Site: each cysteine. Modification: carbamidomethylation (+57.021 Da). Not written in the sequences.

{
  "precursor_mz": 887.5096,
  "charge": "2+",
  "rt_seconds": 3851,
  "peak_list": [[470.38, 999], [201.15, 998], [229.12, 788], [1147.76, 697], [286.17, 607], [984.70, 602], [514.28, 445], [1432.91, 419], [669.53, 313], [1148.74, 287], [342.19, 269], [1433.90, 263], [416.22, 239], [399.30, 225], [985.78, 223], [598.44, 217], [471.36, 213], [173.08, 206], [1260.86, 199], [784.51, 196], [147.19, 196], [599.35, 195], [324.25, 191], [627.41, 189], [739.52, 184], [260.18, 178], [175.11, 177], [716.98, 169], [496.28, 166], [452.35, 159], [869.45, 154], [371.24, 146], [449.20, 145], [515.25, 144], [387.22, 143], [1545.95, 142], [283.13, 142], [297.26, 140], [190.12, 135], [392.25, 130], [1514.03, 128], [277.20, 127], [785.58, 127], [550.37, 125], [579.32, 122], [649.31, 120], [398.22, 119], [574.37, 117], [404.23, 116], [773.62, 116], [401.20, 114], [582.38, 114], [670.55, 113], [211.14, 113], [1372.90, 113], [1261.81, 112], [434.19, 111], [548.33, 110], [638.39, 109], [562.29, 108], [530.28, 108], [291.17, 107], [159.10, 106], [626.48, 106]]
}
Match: DILGDLYVTDAKPLLK (prob. 99%)
Mods: none
Chemical formula: C82H136N18O25
Calculated monoisotopic mass: 1772.9924 Da
Precursor error: +6.9 ppm
Share of listed intensity explained: 68%
Bonds covered: 12 of 15
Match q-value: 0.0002
From protein: Fatty acid desaturase, putative (10C8.340, Q587G0)
Order not fixed by the main ion series: D1-I2, V8-T9, P13-L14
Explained peaks: 147.19 -> y1 | 201.15 -> a2 | 211.14 -> b2-H2O | 229.12 -> b2 | 260.18 -> y2 | 324.25 -> b3-H2O | 342.19 -> b3 | 371.24 -> a4 | 399.30 -> b4 | 452.35 -> y4-H2O | 470.38 -> y4 | 471.36 -> y4 M+1 | 496.28 -> b5-H2O | 514.28 -> b5 | 515.25 -> b5 M+1 | 574.37 -> y10 2+ | 598.44 -> y5 | 627.41 -> b6 | 669.53 -> y6 | 670.55 -> y6 M+1 | 716.98 -> y13 2+ | 773.62 -> y14 2+ | 784.51 -> y7 | 785.58 -> y7 M+1 | 984.70 -> y9 | 985.78 -> y9 M+1 | 1147.76 -> y10 | 1148.74 -> y10 M+1 | 1260.86 -> y11 | 1261.81 -> y11 M+1 | 1432.91 -> y13 | 1433.90 -> y13 M+1 | 1545.95 -> y14

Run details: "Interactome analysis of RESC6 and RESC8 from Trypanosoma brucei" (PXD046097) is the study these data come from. Derived from Trypanosoma brucei. Sample details: strain: procyclic form 29-13; material: mitochondrial extract; extract: streptavidin pulldown of biotinylated proteins; genotype: RESC8-TurboID, RESC14 RNAi. The peptides come from proteins digested with trypsin. MS2 spectra: HCD, acquired on Orbitrap Fusion Lumos. Fragment tolerance: 0.5 m/z.